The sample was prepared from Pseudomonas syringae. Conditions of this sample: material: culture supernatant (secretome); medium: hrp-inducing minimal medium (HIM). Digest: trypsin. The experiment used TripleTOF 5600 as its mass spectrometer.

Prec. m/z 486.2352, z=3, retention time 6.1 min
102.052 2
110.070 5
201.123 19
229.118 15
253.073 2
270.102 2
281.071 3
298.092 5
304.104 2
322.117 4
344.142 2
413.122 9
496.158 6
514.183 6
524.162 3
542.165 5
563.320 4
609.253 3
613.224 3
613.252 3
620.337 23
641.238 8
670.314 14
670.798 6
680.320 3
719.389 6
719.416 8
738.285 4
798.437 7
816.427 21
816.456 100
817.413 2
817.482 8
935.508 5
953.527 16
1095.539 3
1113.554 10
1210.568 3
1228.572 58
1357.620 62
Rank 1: VEDC(cam)HPVGSSITR
Assignment confidence: confident, 99%
Other candidates: none
Modified residues: carbamidomethylation on C4
Calculated monoisotopic mass: 1455.6776 Da
Precursor neutral mass: 1455.684 Da
Residues the ladder does not order: S9-R13
What each peak is: 110.070 = immonium H; 201.123 = a2; 229.118 = b2; 344.142 = b3; 413.122 = int DC(cam)H; 542.165 = int EDC(cam)H; 563.320 = y5; 620.337 = y6; 641.238 = b5; 670.314 = y12-18(2+); 670.798 = y12-17(2+); 719.416 = y7; 738.285 = b6; 798.437 = y8-18; 816.456 = y8; 935.508 = y9-18; 953.527 = y9; 1095.539 = y10-18; 1113.554 = y10; 1210.568 = y11-18; 1228.572 = y11; 1357.620 = y12